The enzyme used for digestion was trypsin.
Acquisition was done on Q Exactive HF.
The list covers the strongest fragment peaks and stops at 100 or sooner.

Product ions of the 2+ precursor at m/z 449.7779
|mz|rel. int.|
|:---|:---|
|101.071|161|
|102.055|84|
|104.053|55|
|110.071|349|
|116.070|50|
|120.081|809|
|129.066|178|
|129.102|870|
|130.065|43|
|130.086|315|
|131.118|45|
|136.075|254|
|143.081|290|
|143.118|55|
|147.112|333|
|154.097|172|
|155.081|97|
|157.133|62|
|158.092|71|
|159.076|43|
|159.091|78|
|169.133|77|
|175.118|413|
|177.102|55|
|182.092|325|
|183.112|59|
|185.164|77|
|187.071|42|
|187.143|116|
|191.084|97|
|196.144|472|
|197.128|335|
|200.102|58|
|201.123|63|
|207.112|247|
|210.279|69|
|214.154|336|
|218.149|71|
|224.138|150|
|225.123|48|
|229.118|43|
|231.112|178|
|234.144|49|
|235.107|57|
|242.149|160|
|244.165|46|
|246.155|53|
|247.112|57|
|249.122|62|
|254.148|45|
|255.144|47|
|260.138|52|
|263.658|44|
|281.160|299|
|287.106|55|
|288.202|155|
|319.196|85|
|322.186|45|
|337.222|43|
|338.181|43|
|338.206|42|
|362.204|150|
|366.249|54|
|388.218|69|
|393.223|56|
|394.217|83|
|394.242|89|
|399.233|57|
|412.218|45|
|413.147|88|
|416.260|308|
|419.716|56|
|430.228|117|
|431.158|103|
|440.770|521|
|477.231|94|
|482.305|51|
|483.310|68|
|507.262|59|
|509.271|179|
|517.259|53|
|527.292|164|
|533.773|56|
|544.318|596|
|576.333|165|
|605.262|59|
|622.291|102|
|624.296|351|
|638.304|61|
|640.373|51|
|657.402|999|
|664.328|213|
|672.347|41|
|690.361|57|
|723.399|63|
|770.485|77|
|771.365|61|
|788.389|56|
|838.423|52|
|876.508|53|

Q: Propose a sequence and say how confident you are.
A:
  QILQQLR | high, 90%
  QLLQQLR | very low, 10%
Mass alone cannot separate the I and L versions.

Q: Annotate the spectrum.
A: a1 (101.07); y1-NH3 (158.09); y1 (175.12); a2 (214.15); b2-H2O (224.14); b2-NH3 (225.12); b2 (242.15); y2 (288.20); b3-H2O (337.22); b3-NH3 (338.21); y3-NH3 (399.23); y3 (416.26); precursor-H2O++ (440.77); y4-NH3 (527.29); y4 (544.32); y5-NH3 (640.37); y5 (657.40); y6 (770.49)

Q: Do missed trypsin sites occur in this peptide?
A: Zero.

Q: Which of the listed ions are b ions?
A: b2.

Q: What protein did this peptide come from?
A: Xaa-Pro aminopeptidase 1-like (LOC116292260, A0A6P8HRT1, Actinia tenebrosa), residues 8 to 14 (shared; other genes: 1).